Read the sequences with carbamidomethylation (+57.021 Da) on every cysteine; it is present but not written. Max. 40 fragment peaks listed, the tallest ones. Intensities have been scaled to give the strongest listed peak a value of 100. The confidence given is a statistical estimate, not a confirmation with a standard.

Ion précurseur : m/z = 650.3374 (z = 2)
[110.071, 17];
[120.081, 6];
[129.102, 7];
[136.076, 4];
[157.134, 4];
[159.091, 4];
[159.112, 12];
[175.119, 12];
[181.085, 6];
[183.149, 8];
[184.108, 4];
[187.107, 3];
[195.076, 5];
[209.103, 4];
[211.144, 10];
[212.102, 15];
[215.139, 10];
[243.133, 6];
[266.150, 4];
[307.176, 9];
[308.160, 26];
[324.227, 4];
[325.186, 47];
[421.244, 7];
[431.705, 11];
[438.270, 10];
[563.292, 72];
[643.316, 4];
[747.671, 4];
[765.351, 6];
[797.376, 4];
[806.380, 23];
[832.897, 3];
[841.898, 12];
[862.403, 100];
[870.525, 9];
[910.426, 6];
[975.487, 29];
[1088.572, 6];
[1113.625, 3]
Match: NPILPSDPYQR (tentative, 50%); else NPLLPSDPYQR (tentative, 50%)
Neutral mass: 1298.660 Da
Identified fragments for the first candidate: imm. Y = 136.076 | y1 = 175.119 | PI-CO internal = 183.149 | a2 = 184.108 | b2-NH3 = 195.076 | PI internal = 211.144 | b2 = 212.102 | b3-H2O = 307.176 | b3-NH3 = 308.160 | PIL internal = 324.227 | b3 = 325.186 | b4-NH3 = 421.244 | y7++ = 431.705 | b4 = 438.270 | y4 = 563.292 | y6 = 765.351 | y7 = 862.403 | y8 = 975.487 | y9 = 1088.572

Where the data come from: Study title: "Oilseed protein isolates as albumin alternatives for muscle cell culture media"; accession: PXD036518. The sample: organism: Brassica napus; material: rapeseed protein isolate; extract: alkaline extraction, acid precipitation, soluble at pH 7.2, ultrafiltration 3 kDa. The enzyme used for digestion was trypsin. For these measurements the instrument was Orbitrap Exploris 480 and fragmentation was done by HCD.